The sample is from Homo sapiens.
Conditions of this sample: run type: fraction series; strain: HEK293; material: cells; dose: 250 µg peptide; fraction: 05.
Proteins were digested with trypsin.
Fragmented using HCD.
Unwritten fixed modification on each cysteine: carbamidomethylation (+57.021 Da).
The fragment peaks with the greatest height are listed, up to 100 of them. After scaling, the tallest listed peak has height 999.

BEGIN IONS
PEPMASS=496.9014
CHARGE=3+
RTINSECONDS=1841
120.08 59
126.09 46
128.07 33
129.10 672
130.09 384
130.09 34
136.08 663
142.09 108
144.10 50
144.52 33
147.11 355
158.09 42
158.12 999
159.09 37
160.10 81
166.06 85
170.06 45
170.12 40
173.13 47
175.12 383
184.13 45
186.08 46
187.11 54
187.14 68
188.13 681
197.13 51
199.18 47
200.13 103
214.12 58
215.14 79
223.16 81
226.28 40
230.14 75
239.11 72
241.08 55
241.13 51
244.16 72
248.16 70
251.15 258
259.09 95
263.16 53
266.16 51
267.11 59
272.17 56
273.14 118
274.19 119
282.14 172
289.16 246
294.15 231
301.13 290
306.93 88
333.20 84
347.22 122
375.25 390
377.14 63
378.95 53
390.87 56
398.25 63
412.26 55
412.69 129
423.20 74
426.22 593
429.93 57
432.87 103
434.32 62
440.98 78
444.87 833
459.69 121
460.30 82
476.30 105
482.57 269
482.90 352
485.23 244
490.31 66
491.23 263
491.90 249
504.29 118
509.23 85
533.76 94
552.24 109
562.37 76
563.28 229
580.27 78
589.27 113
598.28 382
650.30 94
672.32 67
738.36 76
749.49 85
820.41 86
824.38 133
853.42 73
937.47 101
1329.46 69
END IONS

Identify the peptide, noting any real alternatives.
[+43.0058]-LHEELSSSHHNR
P(correct): 99%

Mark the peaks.
129.10 a1, 158.09 y1-NH3, 175.12 y1, 266.16 a2, 282.14 y4++, 289.16 y2, 294.15 b2, 412.69 y7++, 423.20 b3, 426.22 y3, 444.87 y11+++, 491.23 precursor-NH3+++, 509.23 HEEL internal, 533.76 y9++, 552.24 b4, 563.28 y4, 589.27 y10-H2O++, 598.28 y10++, 650.30 y5, 824.38 y7, 937.47 y8